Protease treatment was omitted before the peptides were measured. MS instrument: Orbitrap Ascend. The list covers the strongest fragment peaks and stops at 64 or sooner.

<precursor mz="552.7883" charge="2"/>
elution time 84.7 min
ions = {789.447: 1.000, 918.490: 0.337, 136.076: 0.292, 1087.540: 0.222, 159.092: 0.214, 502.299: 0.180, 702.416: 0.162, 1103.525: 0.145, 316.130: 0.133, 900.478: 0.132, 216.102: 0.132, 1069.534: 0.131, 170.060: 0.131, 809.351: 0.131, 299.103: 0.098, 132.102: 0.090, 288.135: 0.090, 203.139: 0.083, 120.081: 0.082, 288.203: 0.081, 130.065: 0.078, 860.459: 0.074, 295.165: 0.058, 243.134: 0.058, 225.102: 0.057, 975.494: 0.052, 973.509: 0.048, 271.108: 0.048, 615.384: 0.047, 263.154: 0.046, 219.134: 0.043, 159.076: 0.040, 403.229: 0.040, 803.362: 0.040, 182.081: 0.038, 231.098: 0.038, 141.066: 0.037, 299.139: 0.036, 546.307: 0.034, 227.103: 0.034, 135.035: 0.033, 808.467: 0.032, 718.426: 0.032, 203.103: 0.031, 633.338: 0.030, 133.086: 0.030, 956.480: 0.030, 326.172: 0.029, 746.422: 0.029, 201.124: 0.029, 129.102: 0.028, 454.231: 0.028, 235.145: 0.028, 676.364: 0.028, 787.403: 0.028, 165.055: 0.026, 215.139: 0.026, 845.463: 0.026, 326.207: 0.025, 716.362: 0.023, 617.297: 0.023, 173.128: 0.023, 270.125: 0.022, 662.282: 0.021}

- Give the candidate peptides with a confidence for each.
  WESSIVDRL
Probability: 0.99
Other candidates: nothing close

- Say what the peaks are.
  132.10 y1; 288.20 y2; 403.23 y3; 502.30 y4; 615.38 y5; 702.42 y6; 789.45 y7; 918.49 y8; 316.13 b2; 900.48 y8-H2O; 288.14 a2; 173.13 internal SI-CO; 201.12 internal SI; 159.09 immonium W

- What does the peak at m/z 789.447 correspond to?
  Identity of m/z 789.447: y7 - the last 7 residues (SSIVDRL), charge 1+.

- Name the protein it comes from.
  MAP7 domain-containing protein 1 (MAP7D1, Q3KQU3), residues 292 to 300.

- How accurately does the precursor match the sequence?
  Error +0.8 ppm vs. calculated m/z 552.7878.